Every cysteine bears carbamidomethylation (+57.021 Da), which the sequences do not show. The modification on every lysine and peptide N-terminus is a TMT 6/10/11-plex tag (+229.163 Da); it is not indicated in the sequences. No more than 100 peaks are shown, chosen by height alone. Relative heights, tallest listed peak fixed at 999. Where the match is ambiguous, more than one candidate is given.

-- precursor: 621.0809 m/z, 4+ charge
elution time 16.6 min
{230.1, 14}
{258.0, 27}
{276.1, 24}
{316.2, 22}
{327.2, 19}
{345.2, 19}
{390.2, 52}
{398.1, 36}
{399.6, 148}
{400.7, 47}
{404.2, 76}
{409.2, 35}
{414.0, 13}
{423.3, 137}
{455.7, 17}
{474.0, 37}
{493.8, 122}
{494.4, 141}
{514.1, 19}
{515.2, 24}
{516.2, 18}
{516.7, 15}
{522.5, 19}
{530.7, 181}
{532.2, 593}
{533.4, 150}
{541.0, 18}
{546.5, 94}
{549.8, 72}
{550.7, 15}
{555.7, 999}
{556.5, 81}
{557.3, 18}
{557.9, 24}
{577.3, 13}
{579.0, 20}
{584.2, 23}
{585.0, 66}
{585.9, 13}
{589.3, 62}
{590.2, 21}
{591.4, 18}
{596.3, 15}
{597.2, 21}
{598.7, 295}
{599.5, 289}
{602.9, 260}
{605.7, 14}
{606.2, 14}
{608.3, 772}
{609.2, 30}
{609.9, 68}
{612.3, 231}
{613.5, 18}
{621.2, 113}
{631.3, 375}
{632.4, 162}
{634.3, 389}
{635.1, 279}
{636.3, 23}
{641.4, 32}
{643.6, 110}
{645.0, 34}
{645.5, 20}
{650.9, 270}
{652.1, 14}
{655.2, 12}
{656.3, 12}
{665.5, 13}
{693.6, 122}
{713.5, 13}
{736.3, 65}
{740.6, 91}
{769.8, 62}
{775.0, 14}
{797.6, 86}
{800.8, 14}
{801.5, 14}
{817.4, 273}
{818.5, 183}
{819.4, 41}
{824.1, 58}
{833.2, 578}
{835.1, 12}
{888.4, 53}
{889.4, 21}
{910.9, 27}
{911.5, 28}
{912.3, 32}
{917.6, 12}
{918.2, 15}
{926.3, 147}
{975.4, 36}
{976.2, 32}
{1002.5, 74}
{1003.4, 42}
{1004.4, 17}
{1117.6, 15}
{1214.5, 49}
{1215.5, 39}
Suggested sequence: DEDKLHAPDNAWVQQTR (confidence 99%)
PTMs: only the fixed ones | Calculated monoisotopic mass: 2480.2814 Da | Precursor error: +5.3 ppm | Explained intensity: 64% | Backbone bonds with an ion: 11 of 16 | Protein's organism: Escherichia coli | Residues the ladder does not order: D1-D3, K4-L5, P8-D9, T16-R17
Peak labels:
  276.1 y2
  316.2 y5(2+)
  404.2 y3
  409.2 y6(2+)
  515.2 y4-NH3
  530.7 b5(2+)
  532.2 y4
  555.7 b11(3+)
  589.3 b3
  590.2 b3 iso1
  598.7 b6(2+) or y10-H2O(2+)
  608.3 y10(2+)
  631.3 y5
  632.4 y5 iso1
  634.3 b7(2+)
  643.6 y11(2+)
  650.9 b13(3+)
  693.6 b14(3+)
  740.6 b9(2+)
  797.6 b10(2+)
  817.4 y6
  818.5 y6 iso1
  833.2 b11(2+)
  888.4 y7
  889.4 y7 iso1
  926.3 b12(2+)
  975.4 b13(2+)
  1002.5 y8
  1003.4 y8 iso1
  1214.5 y10
  1215.5 y10 iso1

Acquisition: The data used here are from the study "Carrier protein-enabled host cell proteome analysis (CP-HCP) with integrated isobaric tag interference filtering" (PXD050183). The specimen is from Escherichia coli. Sample details: strain: DH5-alpha; material: cell lysate digest; medium: LB broth. Protease used: trypsin. These are CID spectra acquired on Orbitrap Fusion. Fragment tolerance: 0.5 m/z.